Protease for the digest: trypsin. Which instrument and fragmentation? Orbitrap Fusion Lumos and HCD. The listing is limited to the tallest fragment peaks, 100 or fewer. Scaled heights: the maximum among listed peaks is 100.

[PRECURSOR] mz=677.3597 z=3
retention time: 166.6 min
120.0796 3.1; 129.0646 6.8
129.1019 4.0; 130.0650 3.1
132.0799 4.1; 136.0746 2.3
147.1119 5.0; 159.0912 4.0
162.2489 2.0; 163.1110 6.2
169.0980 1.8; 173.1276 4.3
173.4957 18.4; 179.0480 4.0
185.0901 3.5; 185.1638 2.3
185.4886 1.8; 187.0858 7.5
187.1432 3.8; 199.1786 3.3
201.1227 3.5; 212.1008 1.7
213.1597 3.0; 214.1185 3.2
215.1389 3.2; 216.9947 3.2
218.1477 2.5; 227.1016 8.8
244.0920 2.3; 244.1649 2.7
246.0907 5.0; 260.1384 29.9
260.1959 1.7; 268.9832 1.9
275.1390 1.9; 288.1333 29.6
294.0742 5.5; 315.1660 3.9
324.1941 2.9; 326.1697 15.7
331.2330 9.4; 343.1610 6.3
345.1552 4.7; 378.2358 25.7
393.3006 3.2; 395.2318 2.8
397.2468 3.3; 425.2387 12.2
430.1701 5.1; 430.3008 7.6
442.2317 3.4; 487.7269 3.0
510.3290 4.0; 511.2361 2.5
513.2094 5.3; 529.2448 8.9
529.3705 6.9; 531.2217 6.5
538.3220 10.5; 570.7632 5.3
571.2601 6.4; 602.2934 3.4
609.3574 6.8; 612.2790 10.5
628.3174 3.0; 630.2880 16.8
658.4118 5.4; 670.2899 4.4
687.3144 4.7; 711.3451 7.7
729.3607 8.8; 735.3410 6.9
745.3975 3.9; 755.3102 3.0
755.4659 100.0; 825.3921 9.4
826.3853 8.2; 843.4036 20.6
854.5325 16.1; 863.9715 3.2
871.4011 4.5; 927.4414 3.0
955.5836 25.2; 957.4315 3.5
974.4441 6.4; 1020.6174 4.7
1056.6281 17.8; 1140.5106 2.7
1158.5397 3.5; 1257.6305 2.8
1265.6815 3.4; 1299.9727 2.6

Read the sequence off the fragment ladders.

The precursor at m/z 677.3597, charge 3+, has a neutral mass of 2029.057 Da.

In the y series, reading runs from the C-terminus and begins at water plus a proton (19.018):
y1 147.1119: +128.0941 = K
y2 218.1477: +71.0358 = A
y3 331.2330: +113.0853 = L/I
y4 430.3008: +99.0678 = V
y5 529.3705: +99.0697 = V
y6 658.4118: +129.0413 = E
y7 755.4659: +97.0541 = P
y8 854.5325: +99.0666 = V
y9 955.5836: +101.0511 = T
y10 1056.6281: +101.0445 = T
MH+ - last y ion: 973.44 = a gap of unknown composition

Here is the b series, read from the N-terminus and starting from a proton (1.007):
b2 288.1333: +287.1260 = a gap, perhaps M + R, or T + W
b3 345.1552: +57.0219 = G
b? 531.2217: +186.0665 = a gap, perhaps W, or A + D, or E + G
b? 630.2880: +99.0663 = V
b? 729.3607: +99.0727 = V
b? 843.4036: +114.0429 = N
b? 974.4441: +131.0405 = M

Reading, N- to C-terminus: [287.1260 Da]G[186.0665 Da]VVNMTTVPEVVLAK (unresolved stretches are given as masses). I and L are not distinguished.

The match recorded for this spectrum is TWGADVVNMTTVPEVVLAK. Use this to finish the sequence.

287.1260 = TW (calculated 287.127)
186.0665 = AD (calculated 186.064)
The peptide's calculated mass is 2029.055 Da.

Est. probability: 99%
Assigned peaks: internal GA (129.0646) | y_1-H2O (129.1019) | y_1 (147.1119) | imm(W) (159.0912) | internal VL-CO (185.1638) | y_2-NH3 (201.1227) | internal VL (213.1597) | internal VN (214.1185) | y_2 (218.1477) | internal PE (227.1016) | internal GAD (244.0920) | internal NM (246.0907) | a_2 (260.1384) | b_2 (288.1333) | internal VPE (326.1697) | y_3 (331.2330) | internal GADV (343.1610) | b_3 (345.1552) | y_7^2 (378.2358) | internal VPEV (425.2387) | internal WGAD (430.1701) | y_4 (430.3008) | b_5-H2O (513.2094) | y_5 (529.3705) | b_5 (531.2217) | internal PEVVL (538.3220) | a_6 (602.2934) | internal PEVVLA (609.3574) | b_6-H2O (612.2790) | b_6 (630.2880) | y_6 (658.4118) | b_7-H2O (711.3451) | b_7 (729.3607) | y_7 (755.4659) | b_8-H2O (825.3921) | b_8 (843.4036) | y_8 (854.5325) | y_9 (955.5836) | b_9 (974.4441) | y_10 (1056.6281)